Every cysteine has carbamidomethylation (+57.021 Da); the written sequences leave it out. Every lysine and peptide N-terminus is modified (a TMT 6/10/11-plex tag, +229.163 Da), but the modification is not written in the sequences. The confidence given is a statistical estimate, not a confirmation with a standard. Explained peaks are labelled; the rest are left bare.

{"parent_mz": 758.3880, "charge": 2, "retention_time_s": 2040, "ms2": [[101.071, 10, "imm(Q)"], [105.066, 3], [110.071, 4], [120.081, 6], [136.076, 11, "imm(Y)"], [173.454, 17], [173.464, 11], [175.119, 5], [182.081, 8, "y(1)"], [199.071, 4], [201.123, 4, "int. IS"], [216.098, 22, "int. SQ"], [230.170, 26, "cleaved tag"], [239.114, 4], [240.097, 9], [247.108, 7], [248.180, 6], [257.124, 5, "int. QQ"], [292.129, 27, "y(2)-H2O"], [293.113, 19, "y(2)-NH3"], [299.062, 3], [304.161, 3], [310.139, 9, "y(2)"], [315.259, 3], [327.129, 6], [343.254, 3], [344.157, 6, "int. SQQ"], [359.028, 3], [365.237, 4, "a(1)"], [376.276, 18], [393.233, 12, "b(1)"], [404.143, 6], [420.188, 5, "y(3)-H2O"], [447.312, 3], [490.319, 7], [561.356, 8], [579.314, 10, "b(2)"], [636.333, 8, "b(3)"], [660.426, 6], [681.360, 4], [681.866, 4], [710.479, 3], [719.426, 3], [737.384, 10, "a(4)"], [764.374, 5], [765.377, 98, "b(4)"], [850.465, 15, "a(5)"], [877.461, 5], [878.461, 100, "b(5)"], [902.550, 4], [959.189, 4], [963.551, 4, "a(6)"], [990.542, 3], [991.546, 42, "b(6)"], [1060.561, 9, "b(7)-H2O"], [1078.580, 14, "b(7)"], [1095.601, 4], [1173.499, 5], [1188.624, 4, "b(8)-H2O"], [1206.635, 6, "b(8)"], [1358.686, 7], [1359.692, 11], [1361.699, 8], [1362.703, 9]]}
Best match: YWGEIISQQY [secure]
Molecular formula: C69[13C]4H103N14[15N]O20
Theoretical neutral mass: 1514.7608 Da
Error: +0.4 ppm
Matched intensity: 68%
Species: Homo sapiens
Neutral mass: 1514.761 Da
Order not shown by the fragments: none

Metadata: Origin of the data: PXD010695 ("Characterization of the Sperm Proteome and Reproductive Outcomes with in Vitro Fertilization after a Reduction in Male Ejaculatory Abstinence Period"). Material from Homo sapiens was analysed. The sample: material: sperm from semen; clinical group: normal. Digestion protease: trypsin. The peptide ions were fragmented by HCD; the mass spectrometer was Orbitrap Fusion.